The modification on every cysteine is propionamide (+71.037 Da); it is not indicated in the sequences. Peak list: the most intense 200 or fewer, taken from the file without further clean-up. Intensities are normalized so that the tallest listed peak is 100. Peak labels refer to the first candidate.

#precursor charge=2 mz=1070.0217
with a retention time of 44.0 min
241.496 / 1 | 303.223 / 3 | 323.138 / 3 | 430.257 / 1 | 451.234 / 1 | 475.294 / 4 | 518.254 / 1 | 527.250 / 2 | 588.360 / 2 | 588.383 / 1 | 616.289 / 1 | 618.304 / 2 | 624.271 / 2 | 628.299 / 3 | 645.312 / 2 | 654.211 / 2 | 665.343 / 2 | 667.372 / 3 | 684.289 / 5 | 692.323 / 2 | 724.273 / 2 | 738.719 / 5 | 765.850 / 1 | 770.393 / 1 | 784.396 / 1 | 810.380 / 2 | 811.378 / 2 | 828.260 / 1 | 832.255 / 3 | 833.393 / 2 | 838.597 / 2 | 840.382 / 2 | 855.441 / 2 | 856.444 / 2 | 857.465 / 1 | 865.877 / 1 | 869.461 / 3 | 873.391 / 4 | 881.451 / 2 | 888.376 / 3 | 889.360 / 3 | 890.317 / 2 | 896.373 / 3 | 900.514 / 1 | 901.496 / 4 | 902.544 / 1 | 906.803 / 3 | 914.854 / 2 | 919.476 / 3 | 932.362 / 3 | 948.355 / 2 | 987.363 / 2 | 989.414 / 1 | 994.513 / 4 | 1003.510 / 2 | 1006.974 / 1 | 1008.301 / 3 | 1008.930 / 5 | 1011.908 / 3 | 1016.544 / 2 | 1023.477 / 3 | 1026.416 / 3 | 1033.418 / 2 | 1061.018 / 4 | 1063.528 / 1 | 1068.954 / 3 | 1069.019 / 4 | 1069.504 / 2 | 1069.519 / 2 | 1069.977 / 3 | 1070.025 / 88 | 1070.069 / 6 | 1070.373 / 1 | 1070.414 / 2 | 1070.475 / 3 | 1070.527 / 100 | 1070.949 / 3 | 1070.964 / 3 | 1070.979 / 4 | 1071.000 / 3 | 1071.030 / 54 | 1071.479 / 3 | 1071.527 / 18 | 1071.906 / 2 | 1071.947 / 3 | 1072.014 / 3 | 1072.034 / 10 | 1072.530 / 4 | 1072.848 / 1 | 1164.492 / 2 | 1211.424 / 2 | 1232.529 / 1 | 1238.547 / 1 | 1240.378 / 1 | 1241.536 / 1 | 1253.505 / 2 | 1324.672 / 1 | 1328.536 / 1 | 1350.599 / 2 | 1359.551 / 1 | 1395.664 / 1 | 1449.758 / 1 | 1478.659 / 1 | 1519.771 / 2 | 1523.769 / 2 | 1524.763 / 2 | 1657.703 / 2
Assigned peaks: no ion series assigned
Likeliest peptide: no peptide assigned
Neutral mass: 2138.029 Da

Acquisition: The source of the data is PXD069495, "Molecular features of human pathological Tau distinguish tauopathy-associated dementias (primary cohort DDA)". Derived from Homo sapiens. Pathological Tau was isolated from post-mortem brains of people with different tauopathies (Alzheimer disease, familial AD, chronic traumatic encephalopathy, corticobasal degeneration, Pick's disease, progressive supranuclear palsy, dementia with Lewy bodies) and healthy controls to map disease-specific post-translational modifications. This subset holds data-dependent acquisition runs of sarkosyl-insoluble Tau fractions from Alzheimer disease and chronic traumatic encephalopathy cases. Conditions of this sample: material: cerebral cortex; clinical group: Alzheimer disease; extract: sarkosyl-insoluble fraction. The digestion used trypsin. Instrument | timsTOF Pro.